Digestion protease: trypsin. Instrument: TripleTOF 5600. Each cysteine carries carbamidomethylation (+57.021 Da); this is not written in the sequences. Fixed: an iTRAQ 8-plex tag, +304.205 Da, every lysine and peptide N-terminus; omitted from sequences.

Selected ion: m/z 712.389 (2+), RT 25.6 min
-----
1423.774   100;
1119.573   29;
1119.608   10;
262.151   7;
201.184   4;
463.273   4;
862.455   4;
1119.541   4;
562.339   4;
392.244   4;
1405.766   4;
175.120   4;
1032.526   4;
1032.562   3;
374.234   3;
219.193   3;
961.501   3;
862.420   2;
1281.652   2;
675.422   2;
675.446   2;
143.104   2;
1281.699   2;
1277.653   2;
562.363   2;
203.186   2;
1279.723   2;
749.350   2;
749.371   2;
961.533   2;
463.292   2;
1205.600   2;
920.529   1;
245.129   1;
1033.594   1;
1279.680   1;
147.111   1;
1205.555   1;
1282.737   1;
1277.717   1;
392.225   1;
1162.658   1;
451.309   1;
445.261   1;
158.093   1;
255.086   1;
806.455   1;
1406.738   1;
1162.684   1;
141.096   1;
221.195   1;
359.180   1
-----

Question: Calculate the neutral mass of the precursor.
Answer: That works out to 1422.763 Da: (m/z − 1.00728) × 2.

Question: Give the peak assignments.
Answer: 175.12 [y1 +R]; 262.15 [y2 +S]; 749.37 [y6]; 862.46 [y7 +L]; 961.50 [y8 +V]; 1032.56 [y9 +A]; 392.24 [b1 +S]; 463.27 [b2 +A]; 562.34 [b3 +V]; 675.45 [b4 +L]; 920.53 [b6 +MN]; 1033.59 [b7 +L]; 1162.66 [b8 +E]; 158.09 [y1-NH3]; 245.13 [y2-NH3]

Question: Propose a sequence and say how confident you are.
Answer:
1. SAVLMNLESR	near certain

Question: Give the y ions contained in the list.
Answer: y1, y2, y6, y7, y8 and y9.

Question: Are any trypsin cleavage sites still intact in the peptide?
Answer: Zero missed sites.

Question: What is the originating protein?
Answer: Complex III subunit II (Ahy_B08g094418, A0A444Y8T0), residues 1461 to 1470 (other genes whose proteins hold it: 3).